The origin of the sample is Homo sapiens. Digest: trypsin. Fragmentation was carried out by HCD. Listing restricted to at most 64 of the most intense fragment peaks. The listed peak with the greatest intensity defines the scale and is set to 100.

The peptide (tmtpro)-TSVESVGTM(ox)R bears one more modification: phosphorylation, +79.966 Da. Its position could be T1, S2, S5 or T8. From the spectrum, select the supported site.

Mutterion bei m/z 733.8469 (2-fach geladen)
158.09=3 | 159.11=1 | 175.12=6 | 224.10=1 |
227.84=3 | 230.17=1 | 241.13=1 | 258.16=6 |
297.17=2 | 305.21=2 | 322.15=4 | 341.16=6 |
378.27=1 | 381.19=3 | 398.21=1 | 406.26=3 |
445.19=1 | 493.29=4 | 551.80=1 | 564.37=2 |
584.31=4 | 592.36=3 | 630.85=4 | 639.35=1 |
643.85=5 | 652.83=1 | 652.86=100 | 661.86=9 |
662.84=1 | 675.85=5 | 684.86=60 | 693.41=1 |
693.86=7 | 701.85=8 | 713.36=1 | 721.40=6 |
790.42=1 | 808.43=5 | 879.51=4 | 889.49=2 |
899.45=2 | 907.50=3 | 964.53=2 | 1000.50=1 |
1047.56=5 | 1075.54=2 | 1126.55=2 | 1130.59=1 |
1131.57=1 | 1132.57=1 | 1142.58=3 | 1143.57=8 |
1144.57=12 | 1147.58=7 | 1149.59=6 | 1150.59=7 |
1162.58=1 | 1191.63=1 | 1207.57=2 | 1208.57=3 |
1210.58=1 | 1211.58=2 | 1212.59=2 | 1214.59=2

The position is T8, as in (tmtpro)-TSVESVGT(ph)M(ox)R. Looking at b5 at 808.43, b6 at 907.50 and b7 at 964.53, the match is with T8, not with S5. On the basis of b2 at 493.29, b4 at 721.40 and b5 at 808.43, the site that fits is T8, not S2. b2 at 493.29, b4 at 721.40 and b5 at 808.43: consistent with T8, not with T1.

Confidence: almost certain
Ions assigned: 175.12 is y1 | 322.15 is y2 | 406.26 is b1 | 493.29 is b2 | 592.36 is b3 | 721.40 is b4 | 808.43 is b5 | 907.50 is b6 | 964.53 is b7 | 158.09 is y1-17 | 258.16 is y2-64 | 790.42 is b5-18 | 889.49 is b6-18 | 1047.56 is b8-98 | 378.27 is a1 | 564.37 is a3 | 693.41 is a4 | 879.51 is a6 | 684.86 is parent-98^2 | 701.85 is parent-64^2 | 305.21 is tag ion